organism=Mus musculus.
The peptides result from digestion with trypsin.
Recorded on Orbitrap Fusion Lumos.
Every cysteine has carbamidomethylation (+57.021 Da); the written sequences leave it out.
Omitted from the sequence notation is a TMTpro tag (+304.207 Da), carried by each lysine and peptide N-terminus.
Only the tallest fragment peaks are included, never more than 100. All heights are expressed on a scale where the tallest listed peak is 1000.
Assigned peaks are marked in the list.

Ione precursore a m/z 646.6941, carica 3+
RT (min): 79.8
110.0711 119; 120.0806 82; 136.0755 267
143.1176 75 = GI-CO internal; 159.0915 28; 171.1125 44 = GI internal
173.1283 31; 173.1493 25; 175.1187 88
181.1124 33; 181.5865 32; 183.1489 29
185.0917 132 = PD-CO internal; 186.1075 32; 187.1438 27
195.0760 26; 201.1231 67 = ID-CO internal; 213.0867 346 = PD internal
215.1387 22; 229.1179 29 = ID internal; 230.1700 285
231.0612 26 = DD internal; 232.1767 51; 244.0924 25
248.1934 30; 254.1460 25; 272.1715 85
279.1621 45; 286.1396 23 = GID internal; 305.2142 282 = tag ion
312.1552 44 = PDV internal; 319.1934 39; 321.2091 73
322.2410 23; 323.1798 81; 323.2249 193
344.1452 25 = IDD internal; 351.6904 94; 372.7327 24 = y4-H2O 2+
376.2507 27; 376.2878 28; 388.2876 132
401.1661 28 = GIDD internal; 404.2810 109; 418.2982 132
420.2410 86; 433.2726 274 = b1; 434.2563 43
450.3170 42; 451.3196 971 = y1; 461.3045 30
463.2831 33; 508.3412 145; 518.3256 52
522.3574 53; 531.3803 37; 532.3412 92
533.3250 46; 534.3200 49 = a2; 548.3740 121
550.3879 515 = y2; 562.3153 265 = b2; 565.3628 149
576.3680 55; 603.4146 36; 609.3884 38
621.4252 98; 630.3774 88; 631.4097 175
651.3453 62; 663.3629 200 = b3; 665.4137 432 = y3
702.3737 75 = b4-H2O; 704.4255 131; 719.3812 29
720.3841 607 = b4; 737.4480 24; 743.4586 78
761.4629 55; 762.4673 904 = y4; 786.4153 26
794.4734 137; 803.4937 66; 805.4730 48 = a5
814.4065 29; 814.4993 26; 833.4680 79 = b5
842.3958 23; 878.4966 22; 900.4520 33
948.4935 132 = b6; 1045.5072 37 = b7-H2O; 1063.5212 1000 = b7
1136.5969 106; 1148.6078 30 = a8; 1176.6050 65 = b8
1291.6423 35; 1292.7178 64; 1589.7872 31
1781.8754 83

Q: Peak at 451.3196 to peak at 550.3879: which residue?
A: The residue mass of valine (V) is 99.0684, which matches the gap of 99.0683.

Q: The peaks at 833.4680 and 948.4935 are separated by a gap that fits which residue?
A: It works out to 115.0255, which fits aspartate (D) (residue mass 115.0269).

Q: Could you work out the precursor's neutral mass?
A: M = (m/z − 1.00728) × 3 = 1937.060 Da.

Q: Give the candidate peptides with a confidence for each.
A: {"QETGIDDIPDVK": "99%"}

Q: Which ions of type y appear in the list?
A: y1, y2, y3 and y4.

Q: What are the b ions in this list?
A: b1, b2, b3, b4, b5, b6, b7 and b8.